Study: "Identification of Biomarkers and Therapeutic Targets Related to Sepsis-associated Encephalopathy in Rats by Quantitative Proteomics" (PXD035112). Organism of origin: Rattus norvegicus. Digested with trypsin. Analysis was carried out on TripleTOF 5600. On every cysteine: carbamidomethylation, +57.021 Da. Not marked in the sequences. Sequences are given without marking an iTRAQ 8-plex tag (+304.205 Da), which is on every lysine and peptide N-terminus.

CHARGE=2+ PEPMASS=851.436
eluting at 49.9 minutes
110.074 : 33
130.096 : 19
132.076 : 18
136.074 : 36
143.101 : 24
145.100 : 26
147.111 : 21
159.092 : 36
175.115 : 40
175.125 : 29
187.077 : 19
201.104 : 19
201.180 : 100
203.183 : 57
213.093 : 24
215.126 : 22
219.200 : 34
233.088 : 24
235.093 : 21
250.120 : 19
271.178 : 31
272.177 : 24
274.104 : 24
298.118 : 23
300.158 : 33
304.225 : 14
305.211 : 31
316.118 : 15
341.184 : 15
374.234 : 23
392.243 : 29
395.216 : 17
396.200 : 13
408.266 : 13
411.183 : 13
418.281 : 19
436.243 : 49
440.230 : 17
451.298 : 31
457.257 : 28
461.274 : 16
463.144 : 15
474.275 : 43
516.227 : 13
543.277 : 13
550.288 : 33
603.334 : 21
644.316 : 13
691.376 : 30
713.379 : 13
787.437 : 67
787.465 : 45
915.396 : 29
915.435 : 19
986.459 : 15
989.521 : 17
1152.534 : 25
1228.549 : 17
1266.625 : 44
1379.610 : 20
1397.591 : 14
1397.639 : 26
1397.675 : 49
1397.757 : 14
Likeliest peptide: MNYSDAIEWLR
Confidence: almost certain, 99%
Lower-ranked matches: n/a
Formula: C69[13C]7H116N19[15N]O22S
Monoisotopic mass: 1700.8499 Da
Precursor neutral mass: 1700.857 Da
Residues whose order the peaks leave open: S4-D5, W9-R11
Matched peaks:
474.275	y3
603.334	y4
787.437	y6
989.521	y8
1266.625	y10
550.288	b2
915.435	b5
986.459	b6
271.178	y2-NH3
457.257	y3-NH3
1397.639	b9-NH3
408.266	a1
274.104	int(SDA)
300.158	int(DAI)
136.074	immonium Y
159.092	immonium W